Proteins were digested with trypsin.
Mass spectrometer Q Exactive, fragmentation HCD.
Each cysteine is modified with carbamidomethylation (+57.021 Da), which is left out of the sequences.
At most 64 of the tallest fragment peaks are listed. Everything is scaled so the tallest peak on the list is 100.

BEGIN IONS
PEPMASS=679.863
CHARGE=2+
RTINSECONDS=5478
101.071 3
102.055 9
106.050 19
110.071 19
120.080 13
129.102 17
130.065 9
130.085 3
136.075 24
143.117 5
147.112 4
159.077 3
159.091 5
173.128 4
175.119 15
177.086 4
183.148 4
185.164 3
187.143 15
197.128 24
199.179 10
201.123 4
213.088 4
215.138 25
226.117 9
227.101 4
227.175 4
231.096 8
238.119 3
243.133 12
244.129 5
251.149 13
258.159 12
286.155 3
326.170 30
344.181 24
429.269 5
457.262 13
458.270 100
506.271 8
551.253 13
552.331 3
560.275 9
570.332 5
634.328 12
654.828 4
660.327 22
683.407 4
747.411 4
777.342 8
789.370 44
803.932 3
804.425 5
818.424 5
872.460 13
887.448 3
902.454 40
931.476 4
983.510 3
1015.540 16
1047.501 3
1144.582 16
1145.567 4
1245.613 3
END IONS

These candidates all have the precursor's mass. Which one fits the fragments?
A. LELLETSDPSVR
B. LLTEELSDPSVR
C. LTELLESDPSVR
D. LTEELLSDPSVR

Answer: C
Matched b and y fragment ions: 5 for A, 7 for B, 11 for C and 8 for D.

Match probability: 0.99
Peaks accounted for: imm. E (102.055); y1 (175.119); a2 (187.143); b2-H2O (197.128); int. LL-CO (199.179); int. DP (213.088); b2 (215.138); int. LL (227.175); int. TE (231.096); int. EL (243.133); b3-H2O (326.170); b3 (344.181); a4 (429.269); b4 (457.262); y4 (458.270); b5-H2O (552.331); y6 (660.327); y7 (789.370); y8 (902.454); y9 (1015.540); y10 (1144.582); y11 (1245.613)